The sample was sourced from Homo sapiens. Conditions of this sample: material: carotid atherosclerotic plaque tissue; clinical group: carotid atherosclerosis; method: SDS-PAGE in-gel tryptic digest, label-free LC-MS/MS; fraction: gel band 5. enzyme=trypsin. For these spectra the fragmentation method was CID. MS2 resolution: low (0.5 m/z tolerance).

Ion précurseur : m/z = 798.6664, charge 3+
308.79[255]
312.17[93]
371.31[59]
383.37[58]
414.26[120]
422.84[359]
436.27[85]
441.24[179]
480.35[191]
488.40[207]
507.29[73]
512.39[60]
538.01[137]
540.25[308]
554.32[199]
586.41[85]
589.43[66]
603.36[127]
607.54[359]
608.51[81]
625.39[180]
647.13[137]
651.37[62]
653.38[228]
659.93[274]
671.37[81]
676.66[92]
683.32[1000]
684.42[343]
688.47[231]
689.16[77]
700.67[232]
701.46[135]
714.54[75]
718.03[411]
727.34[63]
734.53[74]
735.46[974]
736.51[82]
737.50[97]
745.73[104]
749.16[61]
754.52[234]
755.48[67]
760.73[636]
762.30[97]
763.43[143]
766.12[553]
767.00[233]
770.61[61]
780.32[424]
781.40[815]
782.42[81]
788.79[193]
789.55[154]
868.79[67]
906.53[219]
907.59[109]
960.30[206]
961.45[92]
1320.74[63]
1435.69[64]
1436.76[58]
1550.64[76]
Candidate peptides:
1) DTDQDGRGDAC(+71.04)DDDIDGDRIR, probability 0.35
Observed mass: 2392.977 Da
Assigned peaks:
308.79	y5++
422.84	y7++
480.35	y8++
507.29	b10-H2O++
538.01	y9++
586.41	y10-H2O++
603.36	b11++
607.54	y16+++
688.47	y18+++
718.03	y12++
760.73	y20+++
960.30	b9+
961.45	b9+ isotope
1435.69	b13+
1436.76	b13+ isotope
1550.64	b14+